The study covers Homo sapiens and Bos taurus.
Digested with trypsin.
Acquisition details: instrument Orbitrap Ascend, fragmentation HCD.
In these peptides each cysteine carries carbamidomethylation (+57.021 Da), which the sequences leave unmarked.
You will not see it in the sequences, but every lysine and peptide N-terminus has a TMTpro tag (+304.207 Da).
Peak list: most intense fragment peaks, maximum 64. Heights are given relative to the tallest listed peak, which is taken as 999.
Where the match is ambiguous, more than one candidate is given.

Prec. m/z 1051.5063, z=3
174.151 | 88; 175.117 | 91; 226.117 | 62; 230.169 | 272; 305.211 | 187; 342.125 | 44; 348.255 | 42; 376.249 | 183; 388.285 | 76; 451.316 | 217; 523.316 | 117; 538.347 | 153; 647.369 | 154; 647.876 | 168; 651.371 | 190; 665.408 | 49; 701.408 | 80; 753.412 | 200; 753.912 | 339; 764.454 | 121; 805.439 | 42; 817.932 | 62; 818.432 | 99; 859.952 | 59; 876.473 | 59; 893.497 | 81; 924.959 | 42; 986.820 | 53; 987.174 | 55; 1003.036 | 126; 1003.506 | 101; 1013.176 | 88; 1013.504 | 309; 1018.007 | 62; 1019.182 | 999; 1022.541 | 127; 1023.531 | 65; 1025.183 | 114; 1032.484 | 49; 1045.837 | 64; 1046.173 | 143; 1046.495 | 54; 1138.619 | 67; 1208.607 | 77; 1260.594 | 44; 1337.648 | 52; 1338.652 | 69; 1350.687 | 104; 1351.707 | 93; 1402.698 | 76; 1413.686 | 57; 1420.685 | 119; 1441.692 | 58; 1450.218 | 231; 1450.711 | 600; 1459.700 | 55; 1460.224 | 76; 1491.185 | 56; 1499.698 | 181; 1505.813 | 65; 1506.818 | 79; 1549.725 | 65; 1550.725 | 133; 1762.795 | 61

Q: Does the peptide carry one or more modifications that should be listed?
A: Yes, modified as follows: phosphorylation on T10.

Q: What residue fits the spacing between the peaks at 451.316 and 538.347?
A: The residue mass of serine (S) is 87.032, which matches the gap of 87.031.

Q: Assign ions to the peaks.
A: 451.316: y1 +K, 538.347: y2 +S, 701.408: y3 +Y, 647.369: y5++ +CK, 1505.813: y7 +PD, 753.412: y7++, 817.932: y8++ +E, 376.249: b1 +A, 523.316: b2 +F, 651.371: b3 +Q, 764.454: b4 +L, 893.497: b5 +E, 1022.541: b6 +E, 1208.607: b8 +GE, 1337.648: b9 +E, 876.473: b5-NH3, 1420.685: b10-H3PO4, 1549.725: b11-H3PO4, 348.255: a1, 1045.837: precursor-NH3+++, 342.125: internal EPD, 305.211: tag ion, 647.876: y5++ iso1, 753.912: y7++ iso1, 818.432: y8++ iso1, 1046.173: precursor-NH3+++ iso1, 1338.652: b9 iso1, 1506.818: y7 iso1

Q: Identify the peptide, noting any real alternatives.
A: AFQLEEGEET[Phospho]EPDCKYSK [0.99]

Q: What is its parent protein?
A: Coilin (COIL, P38432, Homo sapiens), residues 113 to 130.

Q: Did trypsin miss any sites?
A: 1, on the C-terminal side of K15.

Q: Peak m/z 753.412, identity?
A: Ion y7++ is the peak at m/z 753.412: the last 7 residues (PDCKYSK), charge 2+.